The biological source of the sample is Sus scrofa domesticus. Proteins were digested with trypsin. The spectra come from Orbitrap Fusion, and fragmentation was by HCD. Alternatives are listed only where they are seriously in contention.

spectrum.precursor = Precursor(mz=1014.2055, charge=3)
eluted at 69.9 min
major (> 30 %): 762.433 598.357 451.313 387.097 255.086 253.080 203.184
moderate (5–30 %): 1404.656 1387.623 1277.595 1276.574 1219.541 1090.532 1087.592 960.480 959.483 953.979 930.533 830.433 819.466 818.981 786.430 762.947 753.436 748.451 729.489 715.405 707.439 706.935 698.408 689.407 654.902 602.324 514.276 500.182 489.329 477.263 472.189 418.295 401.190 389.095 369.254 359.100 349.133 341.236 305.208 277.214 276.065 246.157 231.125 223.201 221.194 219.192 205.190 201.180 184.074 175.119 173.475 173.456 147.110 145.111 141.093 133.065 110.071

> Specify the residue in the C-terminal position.
It is arginine (R).

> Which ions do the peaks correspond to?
{"y1": 175.119, "y2": 246.157, "b1++": 369.254, "b5++": 598.357, "y5": 602.324, "b6++": 654.902, "b7-H2O++": 689.407, "b7++": 698.408, "y6": 715.405, "b8-H2O++": 753.436, "b8++": 762.433, "b9++": 818.981, "y7": 830.433, "y8": 959.483, "y8 13C": 960.480, "y9": 1090.532, "y10": 1219.541, "y11": 1276.574, "y12-NH3": 1387.623, "y12": 1404.656}

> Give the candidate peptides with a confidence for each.
(+304.21)-K(+304.21)LETDISQIQGEMEDIVQEAR
Confidence: 0.99

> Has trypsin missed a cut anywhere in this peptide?
The number of missed sites is 1: after K1.